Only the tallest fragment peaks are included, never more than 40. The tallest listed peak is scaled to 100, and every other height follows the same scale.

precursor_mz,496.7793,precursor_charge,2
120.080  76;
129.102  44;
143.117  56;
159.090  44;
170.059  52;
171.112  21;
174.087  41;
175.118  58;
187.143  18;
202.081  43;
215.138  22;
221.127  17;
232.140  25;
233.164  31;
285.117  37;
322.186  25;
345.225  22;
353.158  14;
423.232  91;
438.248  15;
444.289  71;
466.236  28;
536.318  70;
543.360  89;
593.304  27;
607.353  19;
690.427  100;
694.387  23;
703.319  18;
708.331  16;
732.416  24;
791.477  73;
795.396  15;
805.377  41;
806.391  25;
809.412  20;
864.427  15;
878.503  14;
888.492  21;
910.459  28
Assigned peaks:
m/z 175.118: y1
m/z 232.140: y2
m/z 345.225: y3
m/z 444.289: y4
m/z 543.360: y5
m/z 690.427: y6
m/z 791.477: y7
m/z 878.503: y8
m/z 202.081: b2
m/z 285.117: b3-H2O
m/z 174.087: a2
m/z 143.117: internal-IG-CO
m/z 171.112: internal-IG
m/z 120.080: imm. F
Call: NSTFVVIGR (firm, 99%)
PTMs: none
Mass error: -1.0 ppm
Intensity explained: 49%
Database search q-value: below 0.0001
Protein: Uncharacterized protein ZK632.2 (ZK632.2, P34648)
Position in protein: 104-112
Taxon: Caenorhabditis elegans
Precursor neutral mass: 991.544 Da
Order taken from the database: none

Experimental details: Source organism: Caenorhabditis elegans. Recorded for this sample: material: embryos; treatment: heat stress (26 °C); extract: GFP-Trap immunoprecipitation. The sample was digested using trypsin. Instrument = Orbitrap Exploris 480; fragmentation = HCD.